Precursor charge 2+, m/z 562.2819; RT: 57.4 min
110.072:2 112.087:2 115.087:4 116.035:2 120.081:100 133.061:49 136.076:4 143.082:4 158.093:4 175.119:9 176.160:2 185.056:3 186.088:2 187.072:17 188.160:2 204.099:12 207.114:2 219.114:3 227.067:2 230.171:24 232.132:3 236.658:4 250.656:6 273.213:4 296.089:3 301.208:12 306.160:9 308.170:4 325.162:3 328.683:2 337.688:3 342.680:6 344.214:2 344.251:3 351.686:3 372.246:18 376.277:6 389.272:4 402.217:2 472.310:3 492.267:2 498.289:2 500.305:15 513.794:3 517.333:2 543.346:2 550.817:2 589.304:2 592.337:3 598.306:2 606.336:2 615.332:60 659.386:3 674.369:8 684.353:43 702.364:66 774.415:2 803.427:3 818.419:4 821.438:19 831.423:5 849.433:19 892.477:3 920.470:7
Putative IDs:
  [TMT6plex]-AAQDSFAAN (confidence 0.99)
PTMs: a TMT 6/10/11-plex tag on the N-terminus | Calculated monoisotopic mass: 1122.5508 Da | Error: -1.4 ppm | Explained intensity: 81% | Bonds covered: 8 of 8 | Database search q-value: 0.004 | Protein match: Enolase 2 (ENO2, P00925) | Measured neutral mass: 1122.549 Da
Assignments:
115.087: internal AA-CO
116.035: y1-NH3
120.081: imm F
133.061: y1
143.082: internal AA
186.088: y2-H2O
187.072: y2-NH3
204.099: y2
219.114: internal FA
230.171: tag ion
273.213: a1
301.208: b1
344.251: a2
372.246: b2
472.310: a3
500.305: b3
598.306: b4-NH3
615.332: b4
674.369: a5
684.353: b5-H2O
702.364: b5
821.438: a6
831.423: b6-H2O
849.433: b6
892.477: a7
920.470: b7

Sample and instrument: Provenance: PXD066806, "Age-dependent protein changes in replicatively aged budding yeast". Organism: Saccharomyces cerevisiae. Nuclei isolated with a kit, bead-beaten in urea buffer, reduced, alkylated, methanol/chloroform precipitated, trypsin digested, C18 desalted, TMT labelled and pooled; nano C18 LC, 2 h gradient, Q Exactive HF-X, HCD MS2. The proteins had been digested by trypsin.